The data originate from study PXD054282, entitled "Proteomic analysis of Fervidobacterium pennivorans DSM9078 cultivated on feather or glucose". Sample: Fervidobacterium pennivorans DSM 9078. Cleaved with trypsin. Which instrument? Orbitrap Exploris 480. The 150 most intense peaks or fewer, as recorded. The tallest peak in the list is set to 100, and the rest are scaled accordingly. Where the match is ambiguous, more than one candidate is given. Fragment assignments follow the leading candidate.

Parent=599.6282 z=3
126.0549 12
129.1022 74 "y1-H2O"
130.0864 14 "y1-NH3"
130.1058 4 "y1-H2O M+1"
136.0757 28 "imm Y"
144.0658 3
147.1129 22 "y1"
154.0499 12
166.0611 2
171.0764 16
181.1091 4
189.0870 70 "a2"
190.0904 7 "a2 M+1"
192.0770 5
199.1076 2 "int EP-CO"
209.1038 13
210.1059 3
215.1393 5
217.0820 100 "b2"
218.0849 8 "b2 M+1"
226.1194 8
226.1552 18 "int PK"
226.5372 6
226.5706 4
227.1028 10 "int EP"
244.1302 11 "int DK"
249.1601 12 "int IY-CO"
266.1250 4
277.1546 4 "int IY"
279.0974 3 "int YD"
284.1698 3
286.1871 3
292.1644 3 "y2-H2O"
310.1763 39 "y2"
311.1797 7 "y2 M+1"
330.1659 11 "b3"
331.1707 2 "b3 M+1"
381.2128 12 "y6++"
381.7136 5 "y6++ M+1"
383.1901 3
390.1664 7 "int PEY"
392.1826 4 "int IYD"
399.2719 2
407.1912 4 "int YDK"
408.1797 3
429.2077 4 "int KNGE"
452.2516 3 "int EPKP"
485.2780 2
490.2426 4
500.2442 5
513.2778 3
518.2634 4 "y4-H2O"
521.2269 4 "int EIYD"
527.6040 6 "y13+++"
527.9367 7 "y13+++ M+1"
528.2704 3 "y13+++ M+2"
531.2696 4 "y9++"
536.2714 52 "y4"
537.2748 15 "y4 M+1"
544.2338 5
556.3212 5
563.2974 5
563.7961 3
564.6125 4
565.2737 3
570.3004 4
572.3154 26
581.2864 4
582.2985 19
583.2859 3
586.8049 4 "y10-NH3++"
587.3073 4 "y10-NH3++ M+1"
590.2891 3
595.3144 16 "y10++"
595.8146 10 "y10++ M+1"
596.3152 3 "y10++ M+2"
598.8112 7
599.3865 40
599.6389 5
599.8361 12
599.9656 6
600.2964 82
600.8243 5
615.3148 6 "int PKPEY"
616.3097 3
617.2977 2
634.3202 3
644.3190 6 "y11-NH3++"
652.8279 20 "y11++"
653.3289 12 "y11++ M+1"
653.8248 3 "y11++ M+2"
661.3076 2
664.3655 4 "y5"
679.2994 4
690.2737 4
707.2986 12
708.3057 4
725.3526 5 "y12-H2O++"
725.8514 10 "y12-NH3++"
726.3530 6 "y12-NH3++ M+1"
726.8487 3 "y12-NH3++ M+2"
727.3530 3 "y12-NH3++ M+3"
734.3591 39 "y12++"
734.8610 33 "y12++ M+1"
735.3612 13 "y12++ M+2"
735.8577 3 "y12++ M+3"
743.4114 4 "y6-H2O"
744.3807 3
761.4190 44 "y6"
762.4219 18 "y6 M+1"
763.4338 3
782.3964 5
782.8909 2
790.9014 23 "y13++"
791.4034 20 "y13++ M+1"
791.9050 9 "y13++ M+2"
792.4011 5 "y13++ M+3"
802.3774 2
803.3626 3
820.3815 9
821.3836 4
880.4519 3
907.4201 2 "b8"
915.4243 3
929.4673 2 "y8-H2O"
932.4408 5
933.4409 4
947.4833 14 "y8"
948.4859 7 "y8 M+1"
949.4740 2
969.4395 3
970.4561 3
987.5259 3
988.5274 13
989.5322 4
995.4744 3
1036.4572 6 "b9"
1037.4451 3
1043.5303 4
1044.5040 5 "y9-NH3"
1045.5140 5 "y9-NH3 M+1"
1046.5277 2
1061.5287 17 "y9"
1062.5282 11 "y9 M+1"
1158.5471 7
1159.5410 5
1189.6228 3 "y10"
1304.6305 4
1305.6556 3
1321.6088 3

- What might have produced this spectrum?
  SEIYDKNGEPKPEYK
How sure: 0.99
Other candidates: none close